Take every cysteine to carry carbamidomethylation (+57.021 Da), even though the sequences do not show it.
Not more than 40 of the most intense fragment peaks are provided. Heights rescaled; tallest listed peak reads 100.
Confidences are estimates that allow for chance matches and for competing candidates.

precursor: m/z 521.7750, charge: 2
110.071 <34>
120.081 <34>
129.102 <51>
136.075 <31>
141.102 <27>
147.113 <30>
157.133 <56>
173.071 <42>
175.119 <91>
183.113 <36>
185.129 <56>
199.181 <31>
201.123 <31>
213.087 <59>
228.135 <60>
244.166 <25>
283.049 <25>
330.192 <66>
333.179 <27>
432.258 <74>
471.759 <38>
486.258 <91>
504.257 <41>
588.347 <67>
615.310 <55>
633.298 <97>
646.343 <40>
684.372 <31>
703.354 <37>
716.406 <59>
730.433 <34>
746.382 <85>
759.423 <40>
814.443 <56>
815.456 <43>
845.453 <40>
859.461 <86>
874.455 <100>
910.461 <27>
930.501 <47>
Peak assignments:
m/z 147.113: y_1
m/z 333.179: y_3
m/z 646.343: y_6
m/z 759.423: y_7
m/z 874.455: y_8
m/z 486.258: y_9^2+
m/z 129.102: y_1-H2O
m/z 141.102: a_2
Top hit: APDLEALGEK
Est. probability: 0.99
Elemental formula: C45H75N11O17
Error: +1.2 ppm
Bonds covered: 6 of 9
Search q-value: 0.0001

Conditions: Species of origin: Mycobacterium tuberculosis H37Rv. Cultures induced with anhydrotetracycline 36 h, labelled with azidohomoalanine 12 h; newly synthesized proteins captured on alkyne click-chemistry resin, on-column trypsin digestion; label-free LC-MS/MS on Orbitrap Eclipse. Digestion: trypsin. Measured on Orbitrap Eclipse.